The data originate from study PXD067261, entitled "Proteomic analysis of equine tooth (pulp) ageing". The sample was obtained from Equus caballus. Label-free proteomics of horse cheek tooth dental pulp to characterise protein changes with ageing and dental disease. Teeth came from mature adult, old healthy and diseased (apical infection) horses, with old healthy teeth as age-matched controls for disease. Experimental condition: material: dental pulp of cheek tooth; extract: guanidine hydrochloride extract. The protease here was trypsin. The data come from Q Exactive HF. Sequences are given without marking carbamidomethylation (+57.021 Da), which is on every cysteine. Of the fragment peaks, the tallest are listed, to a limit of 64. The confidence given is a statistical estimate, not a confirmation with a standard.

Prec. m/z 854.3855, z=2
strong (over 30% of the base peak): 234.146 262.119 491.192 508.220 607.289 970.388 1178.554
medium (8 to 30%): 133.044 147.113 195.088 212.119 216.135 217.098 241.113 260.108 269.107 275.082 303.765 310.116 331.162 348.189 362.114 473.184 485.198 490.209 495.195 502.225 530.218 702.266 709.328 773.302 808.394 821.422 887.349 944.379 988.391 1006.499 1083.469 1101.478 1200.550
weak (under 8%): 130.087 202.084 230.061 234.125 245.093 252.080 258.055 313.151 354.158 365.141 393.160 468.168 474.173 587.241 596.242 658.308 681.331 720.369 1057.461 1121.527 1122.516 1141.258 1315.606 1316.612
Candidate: FNMHGDANTIVCNSK, probability 99%
PTMs: only the fixed ones
Chemical formula: C70H110N22O24S2
Calculated monoisotopic mass: 1706.7505 Da
Share of listed intensity explained: 82%
Cleavages seen: 13 of 14
Precursor neutral mass: 1706.756 Da
Peak labels:
ion	m/z
y4	508.220
b2	262.119
y5	607.289
y2	234.146
y4-NH3	491.192
y11	1178.554
b9-H2O	970.388
y3	348.189
y1	147.113
int. MH	269.107
b9	988.391
a4	502.225
y3-NH3	331.162
int. CNS	362.114
b10	1101.478
int. CN	275.082
b6	702.266
b8	887.349
b11	1200.550
y2-H2O	216.135
int. MH-CO	241.113
b7	773.302
int. HGD	310.116
y4-H2O	490.209
b10-H2O	1083.469
int. VC	260.108
y9	1006.499
Imm-C(cam)	133.044
int. HG	195.088
b4	530.218
y7	821.422
a2	234.125
b2-NH3	245.093
y12++	658.308
y6	720.369
y10	1121.527
y12 isotope	1316.612
b5	587.241
b3	393.160
y1-NH3	130.087
y12	1315.606
int. NS	202.084